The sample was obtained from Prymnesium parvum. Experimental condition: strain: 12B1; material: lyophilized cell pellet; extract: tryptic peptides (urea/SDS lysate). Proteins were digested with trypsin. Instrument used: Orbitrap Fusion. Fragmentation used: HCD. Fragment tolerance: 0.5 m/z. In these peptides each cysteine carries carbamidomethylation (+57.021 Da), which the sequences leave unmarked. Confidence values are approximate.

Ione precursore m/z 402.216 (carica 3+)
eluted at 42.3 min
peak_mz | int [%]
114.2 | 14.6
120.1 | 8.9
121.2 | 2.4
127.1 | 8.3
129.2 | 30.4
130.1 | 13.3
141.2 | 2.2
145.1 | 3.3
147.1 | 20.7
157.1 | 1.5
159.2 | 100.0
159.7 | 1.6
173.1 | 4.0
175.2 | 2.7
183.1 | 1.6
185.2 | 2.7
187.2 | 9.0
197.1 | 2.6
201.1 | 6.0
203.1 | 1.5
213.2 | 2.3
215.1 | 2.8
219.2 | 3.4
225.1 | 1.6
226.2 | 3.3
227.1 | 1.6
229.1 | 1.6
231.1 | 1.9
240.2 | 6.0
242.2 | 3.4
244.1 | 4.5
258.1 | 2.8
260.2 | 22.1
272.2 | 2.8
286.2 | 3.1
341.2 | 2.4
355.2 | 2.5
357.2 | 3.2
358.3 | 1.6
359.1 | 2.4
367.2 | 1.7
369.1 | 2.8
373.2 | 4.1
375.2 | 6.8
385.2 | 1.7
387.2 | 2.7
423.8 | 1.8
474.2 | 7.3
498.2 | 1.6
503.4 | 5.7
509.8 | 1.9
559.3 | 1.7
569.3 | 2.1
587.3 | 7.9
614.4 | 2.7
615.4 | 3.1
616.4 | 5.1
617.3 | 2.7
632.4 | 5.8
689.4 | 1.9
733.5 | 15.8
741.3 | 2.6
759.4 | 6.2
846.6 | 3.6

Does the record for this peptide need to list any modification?
None.

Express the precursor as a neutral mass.
That works out to 1203.626 Da: (m/z − 1.00728) × 3.

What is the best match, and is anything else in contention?
* SVGDLTEKDLK (prob. 99%)

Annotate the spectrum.
| m/z | ion |
|---|---|
| 129.2 | y1-18 |
| 147.1 | y1 |
| 159.2 | a2 |
| 187.2 | b2 |
| 226.2 | b3-18 |
| 242.2 | y2-18 |
| 244.1 | b3 |
| 260.2 | y2 |
| 341.2 | b4-18 |
| 375.2 | y3 |
| 503.4 | y4 |
| 614.4 | y5-18 |
| 615.4 | y5-17 |
| 632.4 | y5 |
| 733.5 | y6 |
| 846.6 | y7 |

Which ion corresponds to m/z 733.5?
m/z 733.5 is y6: the last 6 residues (TEKDLK), charge 1+.

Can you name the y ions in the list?
y1, y2, y3, y4, y5, y6 and y7.